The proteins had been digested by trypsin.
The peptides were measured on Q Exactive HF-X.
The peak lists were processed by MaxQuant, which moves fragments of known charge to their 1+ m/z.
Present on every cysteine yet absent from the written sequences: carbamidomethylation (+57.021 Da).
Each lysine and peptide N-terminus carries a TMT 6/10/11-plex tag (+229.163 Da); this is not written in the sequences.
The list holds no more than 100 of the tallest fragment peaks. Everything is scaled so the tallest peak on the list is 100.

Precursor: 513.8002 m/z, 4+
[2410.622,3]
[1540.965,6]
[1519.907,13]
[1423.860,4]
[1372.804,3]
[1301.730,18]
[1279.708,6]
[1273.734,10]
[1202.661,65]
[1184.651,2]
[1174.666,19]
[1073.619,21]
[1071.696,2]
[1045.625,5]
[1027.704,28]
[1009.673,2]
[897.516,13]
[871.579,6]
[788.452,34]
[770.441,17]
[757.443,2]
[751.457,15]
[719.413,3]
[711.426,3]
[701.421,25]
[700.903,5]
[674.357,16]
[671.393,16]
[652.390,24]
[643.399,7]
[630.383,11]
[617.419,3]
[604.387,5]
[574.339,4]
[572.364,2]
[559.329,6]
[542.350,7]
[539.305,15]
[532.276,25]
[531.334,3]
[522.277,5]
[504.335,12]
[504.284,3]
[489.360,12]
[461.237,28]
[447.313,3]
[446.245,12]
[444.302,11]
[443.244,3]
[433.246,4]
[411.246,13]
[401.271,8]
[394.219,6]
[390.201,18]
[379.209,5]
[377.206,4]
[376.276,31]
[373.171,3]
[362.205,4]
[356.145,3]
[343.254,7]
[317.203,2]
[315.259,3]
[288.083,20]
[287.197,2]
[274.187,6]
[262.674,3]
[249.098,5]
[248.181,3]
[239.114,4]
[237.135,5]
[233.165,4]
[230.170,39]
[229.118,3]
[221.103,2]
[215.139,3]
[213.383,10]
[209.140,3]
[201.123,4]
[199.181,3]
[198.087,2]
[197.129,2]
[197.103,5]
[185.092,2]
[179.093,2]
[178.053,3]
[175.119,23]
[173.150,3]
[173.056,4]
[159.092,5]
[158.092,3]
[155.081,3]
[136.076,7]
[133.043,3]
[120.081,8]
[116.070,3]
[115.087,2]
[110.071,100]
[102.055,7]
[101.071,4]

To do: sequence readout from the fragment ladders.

With a charge of 4+, the precursor at m/z 513.8002 amounts to 2051.172 Da as a neutral molecule.

We read the y series from the C-terminus, starting from water plus a proton (19.018):
y1 175.119: +156.101 = R
y2 274.187: +99.068 = V
y3 411.246: +137.059 = H
y4 539.305: +128.059 = Q
y5 652.390: +113.085 = L/I
y6 751.457: +99.067 = V
y? 1423.860: +672.403 = an unread stretch
Remainder from the last y ion to MH+: 628.32 = an unread stretch

Start at 1.007 (a proton) and follow the b series from the N-terminus:
b1 390.201: +389.194 = C(+57.02) with the terminal +229.16
b2 461.237: +71.036 = A
b3 532.276: +71.039 = A
b? 1073.619: +541.343 = an unread stretch
b? 1202.661: +129.042 = E
b? 1301.730: +99.069 = V

Given the precursor mass, the b ion at 532.276 and the y ion at 1423.860 break bonds that are 97.05 apart: P
Given the precursor mass, the b ion at 1073.619 and the y ion at 1423.860 break bonds that are 444.29 apart: maybe K(+229.16) + S; order not shown

These singly charged ions give only part of the sequence: CAAP<444.29>EVVLQHVR. L is written for L/I.

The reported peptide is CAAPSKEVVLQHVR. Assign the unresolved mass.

SK(tmt) weighs 444.290, for the gap of 444.29.
Its calculated mass is 2051.172 Da, and the precursor gives 2051.172.

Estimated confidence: 0.99
Ion assignments: {"Imm-Q": 101.071, "Imm-E": 102.055, "Imm-H": 110.071, "Imm-C(cam)": 133.043, "y1-NH3": 158.092, "y1": 175.119, "int(PS)": 185.092, "int(EV-CO)": 201.123, "int(HV-CO)": 209.140, "int(EV)": 229.118, "tag ion": 230.170, "int(HV)": 237.135, "y2": 274.187, "a1": 362.205, "int(LQH)": 379.209, "b1": 390.201, "y3-NH3": 394.219, "y3": 411.246, "a2": 433.246, "b2": 461.237, "a3": 504.284, "y4-NH3": 522.277, "b3": 532.276, "y4": 539.305, "int(PSK)": 542.350, "int(SKE)": 574.339, "y5": 652.390, "int(PSKE)": 671.393, "b9^2": 700.903, "y6": 751.457, "b10^2": 757.443, "a6": 1045.625, "b6": 1073.619, "a7": 1174.666, "b7-H2O": 1184.651, "b7": 1202.661, "a8": 1273.734, "b8": 1301.730, "y10": 1423.860}